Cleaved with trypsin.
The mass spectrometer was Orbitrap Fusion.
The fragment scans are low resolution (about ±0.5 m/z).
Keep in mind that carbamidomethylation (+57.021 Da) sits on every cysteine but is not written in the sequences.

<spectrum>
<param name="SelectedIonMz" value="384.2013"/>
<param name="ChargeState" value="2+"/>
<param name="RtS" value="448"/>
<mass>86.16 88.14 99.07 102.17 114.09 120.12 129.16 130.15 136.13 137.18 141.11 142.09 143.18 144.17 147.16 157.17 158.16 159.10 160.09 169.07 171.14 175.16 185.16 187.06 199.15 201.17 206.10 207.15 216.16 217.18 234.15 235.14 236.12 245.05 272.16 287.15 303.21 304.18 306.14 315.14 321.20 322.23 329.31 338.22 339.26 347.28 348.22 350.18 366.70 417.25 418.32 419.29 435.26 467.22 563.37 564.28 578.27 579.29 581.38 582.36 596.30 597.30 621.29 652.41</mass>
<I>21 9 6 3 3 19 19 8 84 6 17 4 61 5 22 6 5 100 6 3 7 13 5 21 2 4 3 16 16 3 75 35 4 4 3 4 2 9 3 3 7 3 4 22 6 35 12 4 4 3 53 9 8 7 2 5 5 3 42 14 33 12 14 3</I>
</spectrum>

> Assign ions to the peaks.
y1 = 147.16; y2 = 234.15; y3 = 347.28; y4 = 418.32; y5 = 581.38; y6 = 652.41; b2 = 187.06; b3 = 350.18; b6 = 621.29; y1-H2O = 129.16; y2-H2O = 216.16; y3-H2O = 329.31; y5-H2O = 563.37; b2-H2O = 169.07; a1 = 88.14; a2 = 159.10; imm(L/I) = 86.16; imm(Y) = 136.13; y4 isotope = 419.29; y5 isotope = 582.36

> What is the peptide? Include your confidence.
DAYALSK (99%)

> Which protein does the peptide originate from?
Glutamate dehydrogenase (Nmar_1312, A9A2G9), residues 389 to 395.

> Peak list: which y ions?
y1, y2, y3, y4, y5 and y6.